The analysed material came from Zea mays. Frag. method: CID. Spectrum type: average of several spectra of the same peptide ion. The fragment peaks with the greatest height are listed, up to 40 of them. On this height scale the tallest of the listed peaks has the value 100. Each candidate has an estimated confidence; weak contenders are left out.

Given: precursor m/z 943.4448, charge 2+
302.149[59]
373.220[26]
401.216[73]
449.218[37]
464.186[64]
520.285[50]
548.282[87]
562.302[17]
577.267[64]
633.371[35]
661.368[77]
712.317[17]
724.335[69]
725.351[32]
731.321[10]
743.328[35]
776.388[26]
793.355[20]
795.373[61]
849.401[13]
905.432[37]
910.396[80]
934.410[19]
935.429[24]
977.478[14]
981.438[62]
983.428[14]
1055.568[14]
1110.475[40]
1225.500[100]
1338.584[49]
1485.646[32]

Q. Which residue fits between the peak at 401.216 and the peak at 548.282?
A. Gap of 147.066 observed, consistent with residue mass 147.068 for phenylalanine (F).

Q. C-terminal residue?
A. Arginine, symbol R.

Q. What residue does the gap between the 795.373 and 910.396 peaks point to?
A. Gap 115.023: aspartate (D), residue mass 115.027.

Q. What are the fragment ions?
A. b3 = 302.15, a4 = 373.22, b4 = 401.22, y3 = 464.19, a5 = 520.29, b5 = 548.28, y4 = 577.27, a6 = 633.37, b6 = 661.37, y5 = 724.34, y12^2 = 743.33, b7 = 776.39, y6 = 795.37, y14^2 = 849.40, b8 = 905.43, y7 = 910.40, y8 = 981.44, y9 = 1110.48, y10 = 1225.50, y11 = 1338.58, y12 = 1485.65

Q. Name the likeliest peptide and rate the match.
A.
1. GMLVFIDEADAFLC[+57.0215]ER - 99%

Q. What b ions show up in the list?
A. b3, b4, b5, b6, b7 and b8.

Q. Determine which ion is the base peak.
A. m/z 1225.500 is assigned as y10, that is, the last 10 residues (DEADAFLCER), charge 1+.